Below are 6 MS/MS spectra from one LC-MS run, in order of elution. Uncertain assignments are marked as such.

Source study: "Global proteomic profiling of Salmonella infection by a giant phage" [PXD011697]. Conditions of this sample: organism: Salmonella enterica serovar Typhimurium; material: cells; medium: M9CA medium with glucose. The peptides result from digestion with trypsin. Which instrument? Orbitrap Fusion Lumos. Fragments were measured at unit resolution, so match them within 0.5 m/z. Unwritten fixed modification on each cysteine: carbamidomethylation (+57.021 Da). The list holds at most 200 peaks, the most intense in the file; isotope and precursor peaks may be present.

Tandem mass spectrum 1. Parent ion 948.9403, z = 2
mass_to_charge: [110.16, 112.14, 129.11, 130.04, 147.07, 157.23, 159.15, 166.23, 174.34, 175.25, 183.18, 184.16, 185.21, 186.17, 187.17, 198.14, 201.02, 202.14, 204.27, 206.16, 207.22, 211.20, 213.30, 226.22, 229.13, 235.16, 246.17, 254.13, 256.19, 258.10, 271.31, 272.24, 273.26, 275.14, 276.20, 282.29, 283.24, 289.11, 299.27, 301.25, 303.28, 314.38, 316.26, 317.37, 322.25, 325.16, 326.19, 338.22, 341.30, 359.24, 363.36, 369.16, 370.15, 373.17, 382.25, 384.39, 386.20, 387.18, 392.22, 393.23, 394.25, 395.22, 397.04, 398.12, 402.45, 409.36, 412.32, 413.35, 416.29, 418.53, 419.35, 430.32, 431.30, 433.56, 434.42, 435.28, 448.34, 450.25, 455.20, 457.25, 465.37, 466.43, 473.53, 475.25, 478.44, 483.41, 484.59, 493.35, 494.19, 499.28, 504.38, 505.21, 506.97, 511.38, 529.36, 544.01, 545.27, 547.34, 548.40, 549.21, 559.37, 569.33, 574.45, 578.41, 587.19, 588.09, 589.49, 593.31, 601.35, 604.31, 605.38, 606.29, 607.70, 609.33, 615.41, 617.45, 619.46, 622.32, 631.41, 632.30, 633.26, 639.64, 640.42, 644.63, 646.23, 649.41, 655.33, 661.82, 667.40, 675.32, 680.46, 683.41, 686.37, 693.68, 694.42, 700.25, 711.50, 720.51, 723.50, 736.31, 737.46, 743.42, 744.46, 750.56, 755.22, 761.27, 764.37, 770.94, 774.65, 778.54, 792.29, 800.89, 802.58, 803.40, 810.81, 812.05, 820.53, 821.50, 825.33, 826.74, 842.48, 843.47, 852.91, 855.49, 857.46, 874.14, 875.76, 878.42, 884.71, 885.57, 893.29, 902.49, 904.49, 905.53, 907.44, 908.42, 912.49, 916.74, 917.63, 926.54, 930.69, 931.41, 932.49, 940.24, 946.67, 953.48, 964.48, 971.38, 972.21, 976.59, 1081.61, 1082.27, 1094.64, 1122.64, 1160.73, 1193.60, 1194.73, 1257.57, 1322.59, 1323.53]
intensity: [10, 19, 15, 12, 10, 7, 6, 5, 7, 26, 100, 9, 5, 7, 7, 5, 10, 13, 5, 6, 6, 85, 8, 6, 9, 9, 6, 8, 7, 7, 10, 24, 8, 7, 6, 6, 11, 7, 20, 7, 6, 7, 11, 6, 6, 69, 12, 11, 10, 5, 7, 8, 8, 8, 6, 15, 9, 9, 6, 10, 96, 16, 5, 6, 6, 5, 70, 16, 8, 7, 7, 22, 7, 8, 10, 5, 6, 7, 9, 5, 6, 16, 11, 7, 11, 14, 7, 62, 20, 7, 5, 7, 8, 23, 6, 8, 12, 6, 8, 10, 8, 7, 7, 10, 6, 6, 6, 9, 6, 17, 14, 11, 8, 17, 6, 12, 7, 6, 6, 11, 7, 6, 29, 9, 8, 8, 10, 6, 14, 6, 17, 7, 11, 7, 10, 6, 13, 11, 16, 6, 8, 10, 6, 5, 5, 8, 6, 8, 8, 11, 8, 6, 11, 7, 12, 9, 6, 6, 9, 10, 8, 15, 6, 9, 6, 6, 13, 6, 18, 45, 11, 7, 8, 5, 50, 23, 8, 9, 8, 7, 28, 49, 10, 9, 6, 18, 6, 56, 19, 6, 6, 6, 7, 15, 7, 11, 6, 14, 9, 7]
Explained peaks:
147.07	y1 +K
609.33	y5
737.46	y6 +Q
971.38	y8 +PH
1257.57	y11 +ASQ
743.42	y13++ +VE
211.20	b2 +(+26.02)-AL
325.16	b3 +N
412.32	b4 +S
511.38	b5 +V
640.42	b6 +E
711.50	b7 +A
926.54	b9 +SQ
1160.73	b11 +PH
129.11	y1-H2O
953.48	y8-H2O
1081.61	y9-H2O
394.25	b4-H2O
493.35	b5-H2O
622.32	b6-H2O
694.42	b7-NH3
183.18	a2
483.41	a5
683.41	a7
940.24	parent-H2O++
110.16	imm H
413.35	b4 isotope
972.21	y8 isotope
Peptide call: (+26.02)-ALNSVEASQPHQDAM(+15.99)EK
P(correct): 90%

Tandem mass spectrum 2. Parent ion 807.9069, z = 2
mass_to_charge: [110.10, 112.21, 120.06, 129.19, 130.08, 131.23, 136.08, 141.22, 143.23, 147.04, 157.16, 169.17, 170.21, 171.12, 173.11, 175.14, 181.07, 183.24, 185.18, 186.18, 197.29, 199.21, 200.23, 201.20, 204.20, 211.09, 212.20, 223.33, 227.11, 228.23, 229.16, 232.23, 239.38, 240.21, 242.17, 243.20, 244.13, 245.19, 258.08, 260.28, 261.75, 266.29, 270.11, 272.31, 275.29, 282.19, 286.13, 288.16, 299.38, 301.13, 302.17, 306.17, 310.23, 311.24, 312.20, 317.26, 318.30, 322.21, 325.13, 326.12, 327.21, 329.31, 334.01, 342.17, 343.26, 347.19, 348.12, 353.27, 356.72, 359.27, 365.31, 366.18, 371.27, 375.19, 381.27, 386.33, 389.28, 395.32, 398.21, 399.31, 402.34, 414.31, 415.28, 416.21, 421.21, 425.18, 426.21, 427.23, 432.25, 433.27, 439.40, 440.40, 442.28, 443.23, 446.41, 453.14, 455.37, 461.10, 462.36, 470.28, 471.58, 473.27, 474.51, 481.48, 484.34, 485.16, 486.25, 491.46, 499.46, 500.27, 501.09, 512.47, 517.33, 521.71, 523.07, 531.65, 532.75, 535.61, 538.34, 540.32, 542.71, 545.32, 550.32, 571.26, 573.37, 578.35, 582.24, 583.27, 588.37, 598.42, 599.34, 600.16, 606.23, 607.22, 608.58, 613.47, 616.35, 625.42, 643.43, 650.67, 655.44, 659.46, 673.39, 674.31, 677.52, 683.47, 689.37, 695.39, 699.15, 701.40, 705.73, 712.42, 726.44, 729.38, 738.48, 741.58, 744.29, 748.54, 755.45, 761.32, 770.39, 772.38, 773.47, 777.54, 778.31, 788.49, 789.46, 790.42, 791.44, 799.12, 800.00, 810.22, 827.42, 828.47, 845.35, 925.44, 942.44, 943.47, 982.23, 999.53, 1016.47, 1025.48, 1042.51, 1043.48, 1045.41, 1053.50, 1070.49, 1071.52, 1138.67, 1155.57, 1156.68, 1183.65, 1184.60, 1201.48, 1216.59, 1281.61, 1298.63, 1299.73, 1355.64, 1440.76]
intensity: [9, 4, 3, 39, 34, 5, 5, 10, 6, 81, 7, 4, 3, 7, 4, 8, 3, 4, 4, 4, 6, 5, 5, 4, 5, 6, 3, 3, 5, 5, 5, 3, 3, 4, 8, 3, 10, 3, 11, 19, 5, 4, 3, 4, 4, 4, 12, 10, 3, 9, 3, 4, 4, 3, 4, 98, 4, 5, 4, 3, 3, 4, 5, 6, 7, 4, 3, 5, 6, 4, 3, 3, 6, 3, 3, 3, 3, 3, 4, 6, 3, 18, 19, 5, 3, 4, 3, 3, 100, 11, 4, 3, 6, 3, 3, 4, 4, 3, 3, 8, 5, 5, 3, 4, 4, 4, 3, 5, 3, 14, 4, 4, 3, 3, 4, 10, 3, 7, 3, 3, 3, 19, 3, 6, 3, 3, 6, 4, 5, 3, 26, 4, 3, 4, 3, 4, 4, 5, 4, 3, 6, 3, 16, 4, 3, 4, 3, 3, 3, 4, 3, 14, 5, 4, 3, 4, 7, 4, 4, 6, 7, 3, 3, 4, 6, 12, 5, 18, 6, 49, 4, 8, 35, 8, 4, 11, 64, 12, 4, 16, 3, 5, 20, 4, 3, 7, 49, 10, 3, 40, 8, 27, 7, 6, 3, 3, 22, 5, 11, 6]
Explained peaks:
147.04	y1 +K
260.28	y2 +I
317.26	y3 +G
432.25	y4 +N(+0.98)
545.32	y5 +I
616.35	y6 +A
673.39	y7 +G
788.49	y8 +D
1216.59	y12
228.23	b2 +RA
342.17	b3 +N
399.31	b4 +G
470.28	b5 +A
599.34	b6 +E
712.42	b7 +I
827.42	b8 +D
942.44	b9 +D
1070.49	b11 +GA
1183.65	b12 +I
1298.63	b13 +N(+0.98)
1355.64	b14 +G
242.17	y2-H2O
414.31	y4-H2O
415.28	y4-NH3
598.42	y6-H2O
655.44	y7-H2O
770.39	y8-H2O
381.27	b4-H2O
695.39	b7-NH3
925.44	b9-NH3
1053.50	b11-NH3
1281.61	b13-NH3
129.19	a1
200.23	a2
371.27	a4
442.28	a5
1042.51	a11
1155.57	a12
999.53	b10 or y10-NH3
799.12	parent-H2O++
416.21	y4-NH3 isotope
433.27	y4 isotope
600.16	b6 isotope
674.31	y7 isotope
789.46	y8 isotope
828.47	b8 isotope
943.47	b9 isotope
1071.52	b11 isotope
1184.60	b12 isotope
1299.73	b13 isotope
Peptide call: RANGAEIDDGAIN(+0.98)GIK
P(correct): 99%

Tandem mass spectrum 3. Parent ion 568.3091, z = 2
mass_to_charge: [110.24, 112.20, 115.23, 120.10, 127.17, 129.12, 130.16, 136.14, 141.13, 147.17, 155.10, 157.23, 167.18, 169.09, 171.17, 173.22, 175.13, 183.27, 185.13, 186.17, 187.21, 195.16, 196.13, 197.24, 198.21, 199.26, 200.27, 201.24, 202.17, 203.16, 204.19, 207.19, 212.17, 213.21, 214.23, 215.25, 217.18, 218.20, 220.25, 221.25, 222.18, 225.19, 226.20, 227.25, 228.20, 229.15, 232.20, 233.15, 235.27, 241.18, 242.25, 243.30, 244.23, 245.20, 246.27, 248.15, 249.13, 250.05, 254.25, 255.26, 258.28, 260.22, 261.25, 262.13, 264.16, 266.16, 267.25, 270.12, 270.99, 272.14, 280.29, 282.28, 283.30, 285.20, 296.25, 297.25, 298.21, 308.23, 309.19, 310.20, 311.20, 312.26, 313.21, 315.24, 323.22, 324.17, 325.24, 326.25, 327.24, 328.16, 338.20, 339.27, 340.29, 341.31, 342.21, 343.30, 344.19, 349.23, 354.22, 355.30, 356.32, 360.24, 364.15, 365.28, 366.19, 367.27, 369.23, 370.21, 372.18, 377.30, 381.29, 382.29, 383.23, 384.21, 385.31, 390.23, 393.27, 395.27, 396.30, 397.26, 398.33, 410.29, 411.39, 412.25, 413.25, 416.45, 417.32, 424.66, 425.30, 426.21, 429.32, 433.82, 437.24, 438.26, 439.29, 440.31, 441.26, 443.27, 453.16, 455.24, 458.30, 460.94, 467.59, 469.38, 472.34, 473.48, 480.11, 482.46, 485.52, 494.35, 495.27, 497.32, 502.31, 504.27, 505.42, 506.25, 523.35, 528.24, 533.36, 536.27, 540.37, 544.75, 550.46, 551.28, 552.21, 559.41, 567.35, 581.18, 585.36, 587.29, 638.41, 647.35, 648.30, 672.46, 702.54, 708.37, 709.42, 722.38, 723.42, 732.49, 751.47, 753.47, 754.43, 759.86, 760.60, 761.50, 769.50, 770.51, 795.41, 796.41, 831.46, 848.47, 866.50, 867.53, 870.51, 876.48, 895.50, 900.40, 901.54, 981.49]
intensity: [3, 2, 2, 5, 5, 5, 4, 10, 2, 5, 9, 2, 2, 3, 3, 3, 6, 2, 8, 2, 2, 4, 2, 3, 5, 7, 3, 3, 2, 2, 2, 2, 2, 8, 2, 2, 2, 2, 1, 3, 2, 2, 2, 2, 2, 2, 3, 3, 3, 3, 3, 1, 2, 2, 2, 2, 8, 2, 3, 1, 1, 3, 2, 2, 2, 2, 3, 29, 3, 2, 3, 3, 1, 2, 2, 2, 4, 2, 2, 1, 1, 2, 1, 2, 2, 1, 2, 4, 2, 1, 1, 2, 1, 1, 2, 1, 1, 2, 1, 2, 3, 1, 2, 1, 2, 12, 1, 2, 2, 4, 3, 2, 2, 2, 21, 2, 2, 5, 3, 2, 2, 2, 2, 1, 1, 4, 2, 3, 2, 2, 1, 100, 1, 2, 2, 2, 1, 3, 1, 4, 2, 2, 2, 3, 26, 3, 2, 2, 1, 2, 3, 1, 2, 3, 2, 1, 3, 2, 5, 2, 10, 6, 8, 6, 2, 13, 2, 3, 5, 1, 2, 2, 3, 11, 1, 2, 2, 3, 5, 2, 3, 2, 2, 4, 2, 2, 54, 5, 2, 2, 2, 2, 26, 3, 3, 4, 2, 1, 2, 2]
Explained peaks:
175.13	y1 +R
262.13	y2 +S
472.34	y4 +PL
585.36	y5 +I
672.46	y6 +S
769.50	y7 +P
385.31	y7++
866.50	y8 +P
433.82	y8++
155.10	b2 +(+26.02)-AG
270.12	b3 +D
367.27	b4 +P
761.50	b8
455.24	y4-NH3
751.47	y7-H2O
533.36	b6-H2O
127.17	a2
339.27	a4
559.41	parent-H2O++
473.48	y4 isotope
770.51	y7 isotope
867.53	y8 isotope
Peptide call: (+26.02)-AGDPPSIPLSR
P(correct): 80%
Competing matches: something unlisted (20%)

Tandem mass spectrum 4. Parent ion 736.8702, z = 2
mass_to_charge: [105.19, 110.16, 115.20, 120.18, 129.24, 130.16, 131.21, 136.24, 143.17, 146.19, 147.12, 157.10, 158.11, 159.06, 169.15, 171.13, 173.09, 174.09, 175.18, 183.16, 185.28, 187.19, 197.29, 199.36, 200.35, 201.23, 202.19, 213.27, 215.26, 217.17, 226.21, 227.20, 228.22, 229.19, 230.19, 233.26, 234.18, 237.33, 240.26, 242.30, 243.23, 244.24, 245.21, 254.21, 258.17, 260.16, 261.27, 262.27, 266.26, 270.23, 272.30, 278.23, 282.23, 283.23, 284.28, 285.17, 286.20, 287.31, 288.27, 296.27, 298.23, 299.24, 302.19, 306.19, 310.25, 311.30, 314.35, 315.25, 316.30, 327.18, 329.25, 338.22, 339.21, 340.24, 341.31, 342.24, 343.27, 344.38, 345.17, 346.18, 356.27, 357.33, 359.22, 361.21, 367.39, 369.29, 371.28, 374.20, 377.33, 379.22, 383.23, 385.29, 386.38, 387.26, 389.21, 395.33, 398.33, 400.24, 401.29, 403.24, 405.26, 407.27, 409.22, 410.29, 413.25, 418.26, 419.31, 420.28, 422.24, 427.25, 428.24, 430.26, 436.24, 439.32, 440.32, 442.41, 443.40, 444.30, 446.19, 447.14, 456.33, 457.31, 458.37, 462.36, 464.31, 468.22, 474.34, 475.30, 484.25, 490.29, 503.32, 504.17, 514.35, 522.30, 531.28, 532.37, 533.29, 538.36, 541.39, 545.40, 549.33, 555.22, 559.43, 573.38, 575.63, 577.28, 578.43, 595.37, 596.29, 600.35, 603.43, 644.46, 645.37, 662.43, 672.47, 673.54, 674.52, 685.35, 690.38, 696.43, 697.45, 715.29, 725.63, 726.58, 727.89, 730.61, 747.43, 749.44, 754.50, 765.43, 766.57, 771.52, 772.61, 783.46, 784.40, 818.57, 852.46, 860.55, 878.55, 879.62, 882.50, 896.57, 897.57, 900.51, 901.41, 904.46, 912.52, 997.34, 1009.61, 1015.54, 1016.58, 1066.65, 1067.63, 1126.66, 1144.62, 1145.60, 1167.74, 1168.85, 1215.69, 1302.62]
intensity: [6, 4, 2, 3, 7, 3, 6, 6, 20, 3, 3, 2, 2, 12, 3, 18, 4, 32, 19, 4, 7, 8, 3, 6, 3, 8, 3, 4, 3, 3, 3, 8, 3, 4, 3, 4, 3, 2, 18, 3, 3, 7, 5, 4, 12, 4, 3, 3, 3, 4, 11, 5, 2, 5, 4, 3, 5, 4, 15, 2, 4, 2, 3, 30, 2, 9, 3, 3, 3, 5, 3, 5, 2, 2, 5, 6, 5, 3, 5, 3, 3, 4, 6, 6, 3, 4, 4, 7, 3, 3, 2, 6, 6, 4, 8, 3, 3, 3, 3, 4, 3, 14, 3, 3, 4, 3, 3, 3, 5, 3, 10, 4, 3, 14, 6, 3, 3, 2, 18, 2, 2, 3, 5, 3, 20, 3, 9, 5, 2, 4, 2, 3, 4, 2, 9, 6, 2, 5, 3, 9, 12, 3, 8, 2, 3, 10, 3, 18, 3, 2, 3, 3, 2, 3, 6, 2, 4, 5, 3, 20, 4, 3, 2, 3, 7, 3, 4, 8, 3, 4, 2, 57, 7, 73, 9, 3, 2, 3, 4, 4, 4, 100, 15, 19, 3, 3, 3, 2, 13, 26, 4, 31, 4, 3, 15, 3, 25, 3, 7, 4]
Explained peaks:
175.18	y1 +R
338.22	y2 +Y
439.32	y3 +T
538.36	y4 +V
595.37	y5 +G
696.43	y6 +T
783.46	y7 +S
896.57	y8 +L
1009.61	y9 +I
1066.65	y10 +G
1167.74	y11 +T
306.19	b2 +SW(+31.99)
407.27	b3 +T
464.31	b4 +G
577.28	b5 +I
690.38	b6 +L
765.43	y7-H2O
288.27	b2-H2O
389.21	b3-H2O
446.19	b4-H2O
379.22	a3
436.24	a4
549.33	a5
136.24	imm Y
440.32	y3 isotope
447.14	b4-H2O isotope
596.29	y5 isotope
697.45	y6 isotope
766.57	y7-H2O isotope
784.40	y7 isotope
897.57	y8 isotope
1067.63	y10 isotope
1168.85	y11 isotope
Peptide call: SW(+31.99)TGILSTGVTYR
P(correct): 90%

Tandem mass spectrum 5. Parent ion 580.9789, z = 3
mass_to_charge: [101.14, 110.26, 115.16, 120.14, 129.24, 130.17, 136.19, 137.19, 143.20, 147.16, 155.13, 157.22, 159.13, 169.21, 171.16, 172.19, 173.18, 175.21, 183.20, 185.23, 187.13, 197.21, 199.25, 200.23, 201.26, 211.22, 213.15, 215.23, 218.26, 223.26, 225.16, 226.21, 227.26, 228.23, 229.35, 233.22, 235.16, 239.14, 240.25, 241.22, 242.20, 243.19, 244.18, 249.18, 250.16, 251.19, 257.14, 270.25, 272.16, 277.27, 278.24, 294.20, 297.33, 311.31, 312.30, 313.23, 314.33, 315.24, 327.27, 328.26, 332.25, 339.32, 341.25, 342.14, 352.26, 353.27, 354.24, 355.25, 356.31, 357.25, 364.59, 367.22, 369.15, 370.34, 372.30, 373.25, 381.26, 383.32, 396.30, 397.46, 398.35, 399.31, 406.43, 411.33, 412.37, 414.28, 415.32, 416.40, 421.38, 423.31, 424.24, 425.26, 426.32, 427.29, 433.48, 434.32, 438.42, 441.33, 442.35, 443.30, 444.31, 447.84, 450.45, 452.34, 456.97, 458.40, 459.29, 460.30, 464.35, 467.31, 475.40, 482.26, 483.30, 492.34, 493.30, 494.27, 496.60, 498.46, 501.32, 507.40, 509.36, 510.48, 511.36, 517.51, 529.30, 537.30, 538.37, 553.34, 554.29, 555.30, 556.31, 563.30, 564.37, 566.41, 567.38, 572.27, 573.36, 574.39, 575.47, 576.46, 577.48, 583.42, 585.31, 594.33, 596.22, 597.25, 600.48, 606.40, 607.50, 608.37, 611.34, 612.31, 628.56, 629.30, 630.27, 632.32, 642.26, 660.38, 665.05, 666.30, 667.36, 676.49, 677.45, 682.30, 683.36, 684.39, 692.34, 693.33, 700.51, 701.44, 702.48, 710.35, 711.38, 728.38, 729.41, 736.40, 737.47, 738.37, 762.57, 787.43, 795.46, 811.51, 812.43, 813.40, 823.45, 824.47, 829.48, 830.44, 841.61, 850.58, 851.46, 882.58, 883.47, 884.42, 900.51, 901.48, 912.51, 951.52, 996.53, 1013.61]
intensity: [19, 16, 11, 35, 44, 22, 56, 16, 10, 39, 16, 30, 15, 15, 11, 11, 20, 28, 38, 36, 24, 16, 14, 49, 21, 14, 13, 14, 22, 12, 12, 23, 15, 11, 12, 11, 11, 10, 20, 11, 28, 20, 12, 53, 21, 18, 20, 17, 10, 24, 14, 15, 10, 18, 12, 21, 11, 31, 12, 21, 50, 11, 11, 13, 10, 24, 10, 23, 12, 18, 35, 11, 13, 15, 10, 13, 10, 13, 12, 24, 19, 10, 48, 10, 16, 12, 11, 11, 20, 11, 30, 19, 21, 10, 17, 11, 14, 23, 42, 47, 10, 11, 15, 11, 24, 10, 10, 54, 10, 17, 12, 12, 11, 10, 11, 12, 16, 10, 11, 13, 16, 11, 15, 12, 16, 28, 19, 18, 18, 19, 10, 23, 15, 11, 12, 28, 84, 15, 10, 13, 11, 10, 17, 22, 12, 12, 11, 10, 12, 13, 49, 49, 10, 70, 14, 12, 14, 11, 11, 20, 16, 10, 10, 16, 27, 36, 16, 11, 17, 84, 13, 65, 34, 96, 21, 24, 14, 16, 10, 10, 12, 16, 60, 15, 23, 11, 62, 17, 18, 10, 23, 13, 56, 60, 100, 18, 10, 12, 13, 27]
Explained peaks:
147.16	y1 +K
218.26	y2 +A
332.25	y3 +N
460.30	y4 +Q
573.36	y5 +L
701.44	y6 +Q
829.48	y7 +Q
900.51	y8 +A
1013.61	y9 +L
572.27	b6
629.30	b7 +G
728.38	b8 +V
364.59	b8++
912.51	b10 +LA
456.97	b10++
554.29	b6-H2O
611.34	b7-H2O
612.31	b7-NH3
101.14	a1
200.23	b2 or y2-H2O
574.39	y5 isotope
630.27	b7 isotope
702.48	y6 isotope
729.41	b8 isotope
830.44	y7 isotope
901.48	y8 isotope
Peptide call: QAN(+0.98)GSLGVLAQQLQNAK
P(correct): 90%

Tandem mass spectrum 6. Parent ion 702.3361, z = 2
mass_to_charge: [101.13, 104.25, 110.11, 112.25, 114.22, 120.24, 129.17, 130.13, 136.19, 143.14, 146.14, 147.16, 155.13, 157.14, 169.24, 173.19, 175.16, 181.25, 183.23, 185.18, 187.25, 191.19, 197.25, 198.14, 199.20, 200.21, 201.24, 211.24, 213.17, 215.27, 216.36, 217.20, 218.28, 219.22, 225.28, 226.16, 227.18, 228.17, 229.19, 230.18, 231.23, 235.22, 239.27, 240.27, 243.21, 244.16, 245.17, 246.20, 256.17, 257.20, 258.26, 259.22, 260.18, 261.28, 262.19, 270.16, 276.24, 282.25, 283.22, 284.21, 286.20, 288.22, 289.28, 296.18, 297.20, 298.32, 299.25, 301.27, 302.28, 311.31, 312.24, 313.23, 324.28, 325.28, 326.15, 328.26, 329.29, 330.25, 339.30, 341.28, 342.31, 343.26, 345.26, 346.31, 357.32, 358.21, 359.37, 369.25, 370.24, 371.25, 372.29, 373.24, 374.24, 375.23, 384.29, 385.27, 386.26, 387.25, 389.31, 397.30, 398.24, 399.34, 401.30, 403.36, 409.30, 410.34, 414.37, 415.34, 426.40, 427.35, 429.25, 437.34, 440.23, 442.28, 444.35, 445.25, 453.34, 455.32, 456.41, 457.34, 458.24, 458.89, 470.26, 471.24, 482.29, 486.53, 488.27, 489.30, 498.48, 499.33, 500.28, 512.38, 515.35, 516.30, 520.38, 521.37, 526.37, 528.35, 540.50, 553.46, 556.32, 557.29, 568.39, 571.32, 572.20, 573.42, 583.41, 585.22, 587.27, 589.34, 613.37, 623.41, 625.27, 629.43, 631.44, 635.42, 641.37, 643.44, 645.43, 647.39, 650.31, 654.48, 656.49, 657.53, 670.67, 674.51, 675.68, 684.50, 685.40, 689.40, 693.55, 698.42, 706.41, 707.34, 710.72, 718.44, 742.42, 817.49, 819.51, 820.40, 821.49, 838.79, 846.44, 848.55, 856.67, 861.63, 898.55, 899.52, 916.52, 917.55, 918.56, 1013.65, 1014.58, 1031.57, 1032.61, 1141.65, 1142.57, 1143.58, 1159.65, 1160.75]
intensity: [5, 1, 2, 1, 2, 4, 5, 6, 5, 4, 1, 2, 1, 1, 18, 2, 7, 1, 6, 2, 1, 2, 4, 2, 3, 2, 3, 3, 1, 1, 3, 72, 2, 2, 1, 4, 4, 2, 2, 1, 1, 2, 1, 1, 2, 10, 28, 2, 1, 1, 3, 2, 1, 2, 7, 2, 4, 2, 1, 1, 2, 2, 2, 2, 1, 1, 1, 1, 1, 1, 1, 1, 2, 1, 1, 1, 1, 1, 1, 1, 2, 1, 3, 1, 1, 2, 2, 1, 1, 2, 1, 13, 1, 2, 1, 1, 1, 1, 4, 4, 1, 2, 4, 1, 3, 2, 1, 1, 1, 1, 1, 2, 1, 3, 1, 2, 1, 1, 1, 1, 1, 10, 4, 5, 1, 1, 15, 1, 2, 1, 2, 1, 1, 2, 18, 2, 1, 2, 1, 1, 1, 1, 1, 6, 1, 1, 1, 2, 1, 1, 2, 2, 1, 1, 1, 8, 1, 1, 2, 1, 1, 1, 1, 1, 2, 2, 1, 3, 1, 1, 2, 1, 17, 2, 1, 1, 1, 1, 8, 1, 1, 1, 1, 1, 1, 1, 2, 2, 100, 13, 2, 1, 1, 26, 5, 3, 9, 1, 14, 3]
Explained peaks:
175.16	y1 +R
276.24	y2 +T
389.31	y3 +L
520.38	y4 +M
635.42	y5 +D
706.41	y6 +A
819.51	y7 +I
916.52	y8 +P
458.89	y8++
1031.57	y9 +D
1159.65	y10 +Q
245.17	b2 +(+26.02)-SM
373.24	b3 +Q
488.27	b4 +D
585.22	b5 +P
258.26	y2-H2O
899.52	y8-NH3
1141.65	y10-H2O
1142.57	y10-NH3
470.26	b4-H2O
471.24	b4-NH3
217.20	a2
345.26	a3
374.24	b3 isotope
489.30	b4 isotope
521.37	y4 isotope
707.34	y6 isotope
820.40	y7 isotope
917.55	y8 isotope
1032.61	y9 isotope
1143.58	y10-NH3 isotope
1160.75	y10 isotope
Peptide call: (+26.02)-SMQDPIADMLTR
P(correct): 80%
Competing matches: something unlisted (20%)